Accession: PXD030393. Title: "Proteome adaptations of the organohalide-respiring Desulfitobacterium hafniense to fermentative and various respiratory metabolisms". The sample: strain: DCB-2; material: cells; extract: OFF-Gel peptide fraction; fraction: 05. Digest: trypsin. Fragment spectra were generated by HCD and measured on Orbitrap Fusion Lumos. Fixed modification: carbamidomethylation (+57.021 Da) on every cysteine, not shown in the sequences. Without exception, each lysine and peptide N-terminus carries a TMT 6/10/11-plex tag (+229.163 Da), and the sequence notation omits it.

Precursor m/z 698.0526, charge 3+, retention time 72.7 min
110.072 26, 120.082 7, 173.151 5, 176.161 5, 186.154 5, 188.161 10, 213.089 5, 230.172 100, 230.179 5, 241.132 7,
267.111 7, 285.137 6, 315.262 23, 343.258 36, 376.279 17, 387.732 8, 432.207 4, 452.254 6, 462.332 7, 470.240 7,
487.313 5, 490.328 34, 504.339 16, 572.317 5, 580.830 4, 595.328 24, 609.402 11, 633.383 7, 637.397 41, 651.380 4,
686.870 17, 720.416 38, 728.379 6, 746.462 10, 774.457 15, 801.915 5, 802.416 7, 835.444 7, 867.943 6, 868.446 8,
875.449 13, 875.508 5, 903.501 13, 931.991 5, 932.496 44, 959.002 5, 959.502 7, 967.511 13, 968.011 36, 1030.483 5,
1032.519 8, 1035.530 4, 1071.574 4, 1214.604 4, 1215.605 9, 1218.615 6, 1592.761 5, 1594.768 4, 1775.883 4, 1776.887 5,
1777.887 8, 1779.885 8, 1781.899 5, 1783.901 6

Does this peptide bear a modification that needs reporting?
No, none.

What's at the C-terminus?
Lysine, written K.

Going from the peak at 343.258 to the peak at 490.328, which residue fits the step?
Between the peaks lies a gap of 147.070, matching phenylalanine (F), for which the residue mass is 147.068.

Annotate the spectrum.
110.072: H immonium, 120.082: F immonium, 213.089: int. PD, 230.172: whole tag, 267.111: int. HE, 285.137: int. FH, 315.262: a(1), 343.258: b(1), 376.279: y(1), 387.732: b(4)++, 432.207: int. FFH, 452.254: b(5)++, 462.332: a(2), 470.240: int. TRPD, 487.313: y(2)-NH3, 490.328: b(2), 504.339: y(2), 572.317: b(7)-NH3++, 580.830: b(7)++, 595.328: y(8)++, 609.402: a(3), 633.383: y(3), 637.397: b(3), 686.870: b(9)++, 720.416: y(4), 728.379: y(10)++, 746.462: a(4), 774.457: b(4), 801.915: y(11)++, 802.416: y(11)++ 13C, 835.444: y(5), 875.449: y(12)++, 875.508: a(5), 903.501: b(5), 932.496: y(6), 1071.574: y(7)-NH3

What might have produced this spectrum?
LFFHETRPDSEQK 99%

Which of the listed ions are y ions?
y1, y2, y3, y4, y5, y6, y8, y10, y11 and y12.

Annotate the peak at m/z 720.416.
m/z 720.416 is due to y(4), that is, the last 4 residues (SEQK), charge 1+.